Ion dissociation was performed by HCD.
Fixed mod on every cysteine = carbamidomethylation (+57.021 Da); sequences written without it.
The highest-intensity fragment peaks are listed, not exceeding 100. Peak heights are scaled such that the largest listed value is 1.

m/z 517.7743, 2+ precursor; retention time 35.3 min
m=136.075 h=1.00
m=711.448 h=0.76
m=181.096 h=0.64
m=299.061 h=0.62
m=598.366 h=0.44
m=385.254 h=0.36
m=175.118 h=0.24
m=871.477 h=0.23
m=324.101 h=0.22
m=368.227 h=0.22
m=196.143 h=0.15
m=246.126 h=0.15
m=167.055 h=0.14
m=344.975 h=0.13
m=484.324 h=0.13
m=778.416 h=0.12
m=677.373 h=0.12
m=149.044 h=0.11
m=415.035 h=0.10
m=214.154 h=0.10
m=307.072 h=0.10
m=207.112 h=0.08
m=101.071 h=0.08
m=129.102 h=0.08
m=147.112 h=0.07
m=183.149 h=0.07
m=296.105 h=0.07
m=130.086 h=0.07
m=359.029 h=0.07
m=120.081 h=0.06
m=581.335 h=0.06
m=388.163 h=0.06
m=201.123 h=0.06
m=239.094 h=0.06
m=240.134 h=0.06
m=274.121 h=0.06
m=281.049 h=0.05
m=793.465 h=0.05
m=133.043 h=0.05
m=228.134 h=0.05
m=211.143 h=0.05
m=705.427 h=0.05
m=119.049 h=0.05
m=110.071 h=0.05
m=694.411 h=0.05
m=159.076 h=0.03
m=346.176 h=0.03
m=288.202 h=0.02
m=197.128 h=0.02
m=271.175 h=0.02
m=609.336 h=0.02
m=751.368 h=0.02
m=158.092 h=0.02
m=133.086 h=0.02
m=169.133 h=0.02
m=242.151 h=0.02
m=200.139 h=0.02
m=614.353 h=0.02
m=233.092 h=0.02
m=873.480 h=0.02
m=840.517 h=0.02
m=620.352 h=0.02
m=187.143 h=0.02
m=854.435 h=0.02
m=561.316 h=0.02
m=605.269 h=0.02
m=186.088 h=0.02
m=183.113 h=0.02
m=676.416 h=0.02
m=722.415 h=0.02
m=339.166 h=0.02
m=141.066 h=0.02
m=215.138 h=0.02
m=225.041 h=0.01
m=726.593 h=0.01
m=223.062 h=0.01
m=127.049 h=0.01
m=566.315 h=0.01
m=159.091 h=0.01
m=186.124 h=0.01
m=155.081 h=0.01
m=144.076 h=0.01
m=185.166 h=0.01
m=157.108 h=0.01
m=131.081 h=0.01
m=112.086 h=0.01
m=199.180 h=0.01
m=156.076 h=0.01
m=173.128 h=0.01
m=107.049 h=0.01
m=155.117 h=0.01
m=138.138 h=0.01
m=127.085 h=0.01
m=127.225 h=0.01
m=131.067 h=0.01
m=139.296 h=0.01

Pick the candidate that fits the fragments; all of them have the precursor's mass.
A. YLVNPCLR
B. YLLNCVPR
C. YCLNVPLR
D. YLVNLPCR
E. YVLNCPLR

Candidate C. Matched b and y ions: 3 for A, 2 for B, 8 for C, 2 for D and 4 for E.

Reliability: high
Identified fragments: Imm-R-NH3 = 112.086, Imm-C(cam) = 133.043, Imm-Y = 136.075, y1-H2O = 157.108, y1-NH3 = 158.092, VP-CO internal = 169.133, y1 = 175.118, PL-CO internal = 183.149, VP internal = 197.128, LN-CO internal = 200.139, PL internal = 211.143, LN internal = 228.134, CL-CO internal = 246.126, y2-NH3 = 271.175, CL internal = 274.121, y2 = 288.202, a2 = 296.105, b2 = 324.101, y3-NH3 = 368.227, y3 = 385.254, CLN internal = 388.163, y4 = 484.324, y5-NH3 = 581.335, y5 = 598.366, y6 = 711.448, y7 = 871.477